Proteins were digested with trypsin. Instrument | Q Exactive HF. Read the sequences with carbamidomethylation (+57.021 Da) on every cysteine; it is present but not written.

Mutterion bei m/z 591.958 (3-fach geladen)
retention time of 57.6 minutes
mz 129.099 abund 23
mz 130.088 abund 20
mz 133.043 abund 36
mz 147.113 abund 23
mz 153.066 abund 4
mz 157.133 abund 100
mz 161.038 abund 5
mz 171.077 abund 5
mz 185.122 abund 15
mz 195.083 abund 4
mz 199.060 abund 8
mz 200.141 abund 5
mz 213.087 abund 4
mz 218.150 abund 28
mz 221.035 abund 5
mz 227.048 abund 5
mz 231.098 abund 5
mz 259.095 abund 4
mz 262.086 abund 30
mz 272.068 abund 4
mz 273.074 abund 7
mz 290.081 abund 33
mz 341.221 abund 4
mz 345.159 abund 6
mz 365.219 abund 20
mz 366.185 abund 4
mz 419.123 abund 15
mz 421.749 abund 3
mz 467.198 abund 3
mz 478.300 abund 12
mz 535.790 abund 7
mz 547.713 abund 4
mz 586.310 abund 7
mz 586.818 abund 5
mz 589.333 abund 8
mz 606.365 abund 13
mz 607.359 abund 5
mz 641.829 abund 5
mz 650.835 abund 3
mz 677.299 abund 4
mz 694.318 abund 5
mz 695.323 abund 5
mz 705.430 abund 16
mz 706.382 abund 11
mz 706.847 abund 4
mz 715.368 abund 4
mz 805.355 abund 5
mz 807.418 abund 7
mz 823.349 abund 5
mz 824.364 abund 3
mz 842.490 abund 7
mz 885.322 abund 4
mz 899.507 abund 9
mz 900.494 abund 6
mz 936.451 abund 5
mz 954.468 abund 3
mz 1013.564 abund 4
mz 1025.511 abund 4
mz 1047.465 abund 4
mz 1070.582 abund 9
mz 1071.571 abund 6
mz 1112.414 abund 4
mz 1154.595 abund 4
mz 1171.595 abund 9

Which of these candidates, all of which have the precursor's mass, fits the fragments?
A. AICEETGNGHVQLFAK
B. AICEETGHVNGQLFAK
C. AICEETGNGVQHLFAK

A

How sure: very strong, 99%
Peak annotations: a2 = 157.133 | immonium C(cam) = 133.043 | internal CE = 290.081 | internal CE-CO = 262.086 | y2 = 218.150 | y1 = 147.113 | y3 = 365.219 | y1-NH3 = 130.088 | y6 = 705.430 | internal CEE = 419.123 | y5 = 606.365 | y4 = 478.300 | y10 = 1070.582 | y8 = 899.507 | y5-NH3 = 589.333 | y11++ = 586.310 | y7 = 842.490 | y10++ = 535.790 | b3 = 345.159 | y12-H2O++ = 641.829 | y2-H2O = 200.141 | internal ET = 231.098 | internal CE-H2O = 272.068 | y9 = 1013.564 | internal EE = 259.095 | internal ET-H2O = 213.087 | y13++ = 715.368 | y11-NH3 = 1154.595 | y13-NH3++ = 706.847 | internal VQL = 341.221 | y7++ = 421.749 | y12++ = 650.835